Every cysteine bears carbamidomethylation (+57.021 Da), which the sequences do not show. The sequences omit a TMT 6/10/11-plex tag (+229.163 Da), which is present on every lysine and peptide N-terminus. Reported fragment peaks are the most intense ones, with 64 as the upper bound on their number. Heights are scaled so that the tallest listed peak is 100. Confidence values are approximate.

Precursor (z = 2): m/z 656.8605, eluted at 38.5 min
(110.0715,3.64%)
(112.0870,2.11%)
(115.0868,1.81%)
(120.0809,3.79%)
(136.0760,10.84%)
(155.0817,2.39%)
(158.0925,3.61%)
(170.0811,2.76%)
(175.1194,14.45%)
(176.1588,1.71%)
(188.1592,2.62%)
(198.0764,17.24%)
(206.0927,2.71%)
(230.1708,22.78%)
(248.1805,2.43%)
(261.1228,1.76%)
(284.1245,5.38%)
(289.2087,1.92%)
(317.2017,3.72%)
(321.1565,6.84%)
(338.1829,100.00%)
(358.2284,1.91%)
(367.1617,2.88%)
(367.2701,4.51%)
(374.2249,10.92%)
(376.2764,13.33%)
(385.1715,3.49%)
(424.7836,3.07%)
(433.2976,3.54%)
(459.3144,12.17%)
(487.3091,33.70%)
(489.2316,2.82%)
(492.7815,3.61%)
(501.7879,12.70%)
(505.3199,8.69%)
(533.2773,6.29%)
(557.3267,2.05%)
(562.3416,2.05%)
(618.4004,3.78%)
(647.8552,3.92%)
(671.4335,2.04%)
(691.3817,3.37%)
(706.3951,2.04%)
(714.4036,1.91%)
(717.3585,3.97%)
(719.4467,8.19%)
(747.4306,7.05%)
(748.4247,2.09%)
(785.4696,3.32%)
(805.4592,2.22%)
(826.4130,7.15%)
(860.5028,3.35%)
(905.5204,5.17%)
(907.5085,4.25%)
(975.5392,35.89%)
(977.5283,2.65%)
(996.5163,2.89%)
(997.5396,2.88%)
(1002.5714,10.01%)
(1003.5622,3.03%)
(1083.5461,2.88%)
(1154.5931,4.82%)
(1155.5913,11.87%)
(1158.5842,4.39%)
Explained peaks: 338.1829: y2, 975.5392: b7, 487.3091: b3, 230.1708: tag ion, 175.1194: y1, 459.3144: a3, 374.2249: b2, 136.0760: immonium Y, 826.4130: y6, 747.4306: b5, 321.1565: y2-NH3, 647.8552: precursor-H2O++, 317.2017: b1, 158.0925: y1-NH3, 860.5028: b6, 996.5163: y8, 112.0870: immonium R-NH3, 289.2087: a1, 261.1228: internal-PY
Leading candidate: SGIPYLDYR
Conf.: 99%
Modifications: only the fixed ones | Calculated mass: 1311.7026 Da | Error: +2.9 ppm | Cleavages seen: 7 of 8 | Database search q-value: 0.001 | Organism: Mus musculus | Neutral mass: 1311.706 Da

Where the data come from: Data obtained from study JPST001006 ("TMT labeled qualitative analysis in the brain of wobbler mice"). The biological material was derived from Mus musculus. The sample: material: brain; tmt mix: wobbler and wild type; fraction: 12. Proteins were digested with trypsin. Source instrument: Q Exactive.